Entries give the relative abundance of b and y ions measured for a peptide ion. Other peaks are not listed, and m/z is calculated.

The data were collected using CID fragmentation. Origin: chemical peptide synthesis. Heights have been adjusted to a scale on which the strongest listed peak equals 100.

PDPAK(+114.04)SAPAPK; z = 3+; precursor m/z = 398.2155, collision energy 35
[206.6314,5] [y4²⁺]
[213.0870,2] [b2]
[244.1656,4] [y2]
[312.1610,6] [b5²⁺]
[355.6770,5] [b6²⁺]
[381.1768,16] [b4]
[391.1956,5] [b7²⁺]
[406.7349,1] [y7²⁺]
[412.2554,100] [y4]
[483.2926,2] [y5]
[490.7798,1] [y9²⁺]
[570.3246,5] [y6]
[623.3148,1] [b5]
[710.3468,1] [b6]
[781.3839,1] [b7]

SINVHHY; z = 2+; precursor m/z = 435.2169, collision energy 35
[182.0812,8] [y1]
[201.1234,19] [b2]
[315.1663,11] [b3]
[319.1401,11] [y2]
[335.1588,29] [y5²⁺]
[344.6799,9] [b6²⁺]
[391.7008,8] [y6²⁺]
[414.2347,6] [b4]
[456.1990,19] [y3]
[551.2936,3] [b5]
[555.2674,15] [y4]
[669.3104,100] [y5]
[688.3525,9] [b6]

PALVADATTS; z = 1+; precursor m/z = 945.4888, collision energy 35
[282.1812,8] [b3]
[381.2496,17] [b4]
[452.2867,38] [b5]
[565.2464,15] [y6]
[567.3137,77] [b6]
[638.3508,81] [b7]
[664.3148,8] [y7]
[739.3985,100] [b8]
[777.3989,12] [y8]
[840.4462,96] [b9]

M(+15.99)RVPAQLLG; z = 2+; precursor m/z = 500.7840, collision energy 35
[189.1234,2] [y2]
[403.2122,3] [b3]
[406.7260,37] [b7²⁺]
[463.2680,100] [b8²⁺]
[598.3559,2] [y6]
[699.3607,3] [b6]
[812.4447,12] [b7]

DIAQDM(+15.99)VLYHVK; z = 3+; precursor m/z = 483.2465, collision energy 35
[229.1183,7] [b2]
[510.7628,3] [y8²⁺]
[574.7921,4] [y9²⁺]
[610.3106,100] [y10²⁺]

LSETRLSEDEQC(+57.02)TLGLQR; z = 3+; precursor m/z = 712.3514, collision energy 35
[303.1775,10] [y2]
[330.1660,1] [b3]
[344.2110,1] [y6²⁺]
[416.2616,17] [y3]
[424.2263,5] [y7²⁺]
[431.2137,4] [b4]
[458.7404,3] [b8²⁺]
[473.2831,100] [y4]
[488.2556,9] [y8²⁺]
[516.2538,5] [b9²⁺]
[552.7770,7] [y9²⁺]
[580.7751,13] [b10²⁺]
[586.3671,30] [y5]
[587.3148,16] [b5]
[610.2904,8] [y10²⁺]
[644.8044,21] [b11²⁺]
[674.8117,12] [y11²⁺]
[687.4148,32] [y6]
[700.3988,25] [b6]
[718.3278,1] [y12²⁺]
[724.8198,9] [b12²⁺]
[774.8698,11] [y13²⁺]
[787.4308,7] [b7]
[831.8856,47] [b14²⁺]
[847.4454,31] [y7]
[852.9203,3] [y14²⁺]
[860.3964,21] [b15²⁺]
[903.4442,8] [y15²⁺]
[916.4734,20] [b8]
[967.9655,12] [y16²⁺]
[975.5040,9] [y8]
[980.9677,8] [b17²⁺]
[1011.4814,8] [y17²⁺]
[1031.5004,9] [b9]
[1104.5466,1] [y9]
[1160.5430,9] [b10]
[1219.5736,2] [y10]
[1288.6016,6] [b11]

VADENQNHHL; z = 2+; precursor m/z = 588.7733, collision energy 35
[171.1128,2] [b2]
[269.1608,16] [y2]
[286.1397,9] [b3]
[381.6857,11] [y6²⁺]
[406.2197,9] [y3]
[415.1823,5] [b4]
[446.2070,40] [y7²⁺]
[503.7205,100] [y8²⁺]
[520.2626,13] [y4]
[523.2260,44] [b9²⁺]
[529.2253,9] [b5]
[539.2390,100] [y9²⁺]
[648.3212,13] [y5]
[762.3641,40] [y6]
[771.3268,4] [b7]
[891.4067,11] [y7]
[908.3857,7] [b8]
[1006.4337,20] [y8]
[1077.4708,7] [y9]

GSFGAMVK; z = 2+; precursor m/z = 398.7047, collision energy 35
[145.0608,19] [b2]
[147.1128,10] [y1]
[246.1812,8] [y2]
[292.1292,8] [b3]
[326.6780,100] [y6²⁺]
[349.1506,6] [b4]
[370.1940,48] [y7²⁺]
[377.2217,10] [y3]
[420.1878,4] [b5]
[448.2588,8] [y4]
[505.2803,100] [y5]
[551.2283,4] [b6]
[650.2966,12] [b7]
[652.3487,85] [y6]

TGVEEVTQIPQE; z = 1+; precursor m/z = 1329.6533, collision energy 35
[615.2985,2] [b6]
[716.3461,1] [b7]
[844.4047,10] [b8]
[957.4888,100] [b9]
[1182.6001,3] [b11]

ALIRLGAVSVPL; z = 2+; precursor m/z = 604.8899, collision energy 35
[229.1547,47] [y2]
[328.2231,2] [y3]
[397.7660,1] [b8²⁺]
[415.2551,4] [y4]
[490.8162,5] [b10²⁺]
[512.8293,3] [y10²⁺]
[514.3235,2] [y5]
[539.3426,3] [b11²⁺]
[585.3607,1] [y6]
[695.4563,2] [b7]
[794.5247,14] [b8]
[881.5567,5] [b9]
[980.6251,100] [b10]